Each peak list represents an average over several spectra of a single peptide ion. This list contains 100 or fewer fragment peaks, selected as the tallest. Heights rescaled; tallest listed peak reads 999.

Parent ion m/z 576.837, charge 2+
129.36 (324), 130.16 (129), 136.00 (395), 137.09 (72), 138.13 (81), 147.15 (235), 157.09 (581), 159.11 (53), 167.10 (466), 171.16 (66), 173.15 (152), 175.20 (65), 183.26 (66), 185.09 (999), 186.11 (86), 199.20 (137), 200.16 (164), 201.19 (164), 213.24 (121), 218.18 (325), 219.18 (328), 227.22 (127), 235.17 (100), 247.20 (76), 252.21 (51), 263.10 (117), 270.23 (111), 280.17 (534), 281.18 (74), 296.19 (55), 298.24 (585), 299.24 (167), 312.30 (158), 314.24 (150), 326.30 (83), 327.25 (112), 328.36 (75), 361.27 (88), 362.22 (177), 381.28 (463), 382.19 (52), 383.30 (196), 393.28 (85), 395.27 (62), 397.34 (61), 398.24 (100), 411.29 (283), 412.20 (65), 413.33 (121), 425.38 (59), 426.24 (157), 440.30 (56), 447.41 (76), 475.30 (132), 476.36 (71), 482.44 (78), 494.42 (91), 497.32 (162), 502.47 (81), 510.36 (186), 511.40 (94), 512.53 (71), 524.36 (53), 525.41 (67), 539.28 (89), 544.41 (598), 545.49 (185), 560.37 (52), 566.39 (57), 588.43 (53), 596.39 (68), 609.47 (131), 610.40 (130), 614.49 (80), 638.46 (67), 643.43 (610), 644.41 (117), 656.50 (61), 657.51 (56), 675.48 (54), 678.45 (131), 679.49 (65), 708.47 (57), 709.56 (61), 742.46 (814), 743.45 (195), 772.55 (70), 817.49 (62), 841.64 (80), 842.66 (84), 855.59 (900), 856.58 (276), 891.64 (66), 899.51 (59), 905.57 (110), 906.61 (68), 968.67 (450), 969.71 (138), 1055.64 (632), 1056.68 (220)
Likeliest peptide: PSILVVYYAK
ID confidence: secure
Molecular formula: C57H89N11O14; Explained intensity: 63%; Backbone bonds with an ion: 9 of 9; Protein: Eukaryotic translation initiation factor 3 subunit A (TIF3A1, Q9XHR2); Protein positions: 270-279; Order not shown by the fragments: none
Peaks accounted for: y1 147.15; y2 218.18; y3 381.28; y4 544.41; y5 643.43; y6 742.46; y7 855.59; y8 968.67; y9 1055.64; b2 185.09; b3 298.24; b4 411.29; b5 510.36; b6 609.47; b7 772.55; y2-H2O 200.16; y2-NH3 201.19; b2-H2O 167.10; b3-H2O 280.17; b4-H2O 393.28; a2 157.09; a3 270.23; a4 383.30; imm. Y 136.00; y3+i 382.19; b4+i 412.20; y4+i 545.49; y5+i 644.41; y6+i 743.45; y7+i 856.58; y8+i 969.71; y9+i 1056.68

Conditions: The biological material was derived from Zea mays. Fragmentation type: HCD. Fragment m/z values are accurate only to about 0.5.